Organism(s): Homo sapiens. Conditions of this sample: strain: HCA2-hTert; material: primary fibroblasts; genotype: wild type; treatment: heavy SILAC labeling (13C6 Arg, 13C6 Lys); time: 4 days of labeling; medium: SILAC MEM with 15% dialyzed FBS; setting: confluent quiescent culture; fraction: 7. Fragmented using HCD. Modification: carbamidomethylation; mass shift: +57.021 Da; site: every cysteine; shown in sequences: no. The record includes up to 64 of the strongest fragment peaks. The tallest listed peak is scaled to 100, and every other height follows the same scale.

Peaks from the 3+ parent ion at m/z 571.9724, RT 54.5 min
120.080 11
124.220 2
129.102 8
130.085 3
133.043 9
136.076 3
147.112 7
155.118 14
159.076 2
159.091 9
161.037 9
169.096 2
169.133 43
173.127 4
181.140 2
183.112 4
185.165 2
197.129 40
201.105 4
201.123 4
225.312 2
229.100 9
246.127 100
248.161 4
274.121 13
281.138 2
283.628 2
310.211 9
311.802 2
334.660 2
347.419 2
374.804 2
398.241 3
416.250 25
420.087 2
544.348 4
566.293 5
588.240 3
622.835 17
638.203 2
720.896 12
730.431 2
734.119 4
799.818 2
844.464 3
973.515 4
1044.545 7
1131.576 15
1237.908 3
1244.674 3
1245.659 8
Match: CLPVISAENWKPATK
Estimated confidence: secure
Order not fixed by the main ion series: C1-L2, P3-V4, P12-A13
Peak annotations: 147.112 y1, 248.161 y2, 416.250 y4, 544.348 y5, 730.431 y6, 844.464 y7, 973.515 y8, 1044.545 y9, 1131.576 y10, 566.293 y10++, 1244.674 y11, 622.835 y11++, 720.896 y13++, 274.121 b2, 129.102 y1-H2O, 130.085 y1-NH3, 398.241 y4-H2O, 133.043 a1, 246.127 a2, 159.076 int. SA, 169.096 int. PA, 169.133 int. PV-CO, 173.127 int. IS-CO, 183.112 int. IS-H2O, 197.129 int. PV, 201.123 int. IS, 310.211 int. LPV, 159.091 imm W